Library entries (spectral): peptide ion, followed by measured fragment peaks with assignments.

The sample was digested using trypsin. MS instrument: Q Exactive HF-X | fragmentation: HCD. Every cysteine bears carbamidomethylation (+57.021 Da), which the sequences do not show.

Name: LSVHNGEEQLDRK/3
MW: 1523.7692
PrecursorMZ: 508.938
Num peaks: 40
110.0731 146 Imm-H
129.1041 457 y1-H2O
130.0886 67 y1-NH3
147.1148 140 y1
157.0992 76
159.1150 263
173.1310 71 a2
175.1214 66
185.0946 69
186.1267 76
187.1105 235
201.1266 77 b2
303.2177 96 y2
322.1648 106
370.6927 562
409.2079 60 y10(3+)
415.2299 999
418.2458 95 y3
431.2435 100
442.2304 80 y11(3+)
458.7456 86
471.2409 74 y12(3+)
515.2910 69
531.3339 164 y4
544.7770 63 y9(2+)
546.2712 118
613.3077 217 y10(2+)
643.3249 360
645.3638 77
659.3930 59 y5
662.8417 70 y11(2+)
671.3432 60
706.3599 179 y12(2+)
732.3994 228
740.3773 241
747.4004 63
784.4268 62
829.4554 308
830.4255 211
831.4099 107
Reliability: 99%

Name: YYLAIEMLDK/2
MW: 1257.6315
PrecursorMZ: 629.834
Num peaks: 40
120.0826 318
129.1040 100 y1-H2O
136.0775 999 Imm-Y
147.1150 68 y1
157.1355 70 int. LA-CO
165.0715 84
171.1517 145
185.1309 141 int. LA
191.1205 169
199.1467 96
219.1158 180
249.1629 127 int. YL-CO
262.1435 65 y2
277.1582 95 int. YL
298.2161 63 int. LAI
299.1429 683 a2
300.9387 56
327.1383 327 b2
337.1574 46
348.1960 60 int. YLA
375.2291 67 y3
382.1809 165
390.2399 115
440.2243 54 b3
504.2868 46
505.2715 53
506.2756 86 y4
558.3046 54
635.3146 103 y5
652.3389 214
748.3999 139 y6
765.4234 313
766.4167 50
819.4385 260 y7
847.4441 52
878.5084 174
879.4788 78
932.5244 344 y8
1041.5750 159
1059.5991 67
Reliability: 99%

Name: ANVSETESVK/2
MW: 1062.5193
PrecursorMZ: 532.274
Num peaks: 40
110.0731 70
120.0823 54
129.1042 223 y1-H2O
130.0882 87 y1-NH3
136.0779 97
141.0679 124
147.1149 166 y1
158.0946 48 a2
169.0631 235 b2-NH3
186.0898 999 b2
186.1081 57
186.1259 97 int. NV-CO
214.1216 37 int. NV
217.8256 37
240.1382 127
241.0752 297
246.1844 36 y2
282.1485 37
283.1465 36
285.1604 88 b3
300.9197 72
327.1694 69
333.2177 100 y3
337.1561 45
355.1659 50 b4-NH3
418.3798 46
418.4393 62
438.1781 39
462.2643 46 y4
491.7056 58
500.7140 77
523.2590 50
563.3121 141 y5
674.3430 44 y6-H2O
692.3549 253 y6
761.3757 42 y7-H2O
779.3875 712 y7
821.3901 47
822.3984 123
878.4560 335 y8
Reliability: 99%

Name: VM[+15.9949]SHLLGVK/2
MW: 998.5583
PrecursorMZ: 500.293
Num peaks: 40
101.1092 60 Imm-K
120.0827 155
129.1042 999 y1-H2O
130.0883 258 y1-NH3
136.0777 251
147.1149 380 y1
155.1201 52
166.0887 230
183.1159 52 b2-CH4SO
187.1470 47
247.1144 74 b2
275.2120 58
294.1861 55
303.2064 58 y3
351.2076 119
416.2930 63 y4
418.7637 76
422.2466 86
423.0411 130
441.0528 107
450.7594 141 y8(2+)
468.2940 209 prec-CH4SO(2+)
491.2733 110
491.7612 191
529.3778 61 y5
569.3167 50
601.4122 65
656.3503 77
666.4379 42 y6
688.3636 41
706.3615 50
753.4774 225 y7
754.4685 46
759.4163 136
770.3939 251
819.4312 68
853.4380 101
871.4430 459
881.4316 50
900.5133 40 y8
Reliability: 99%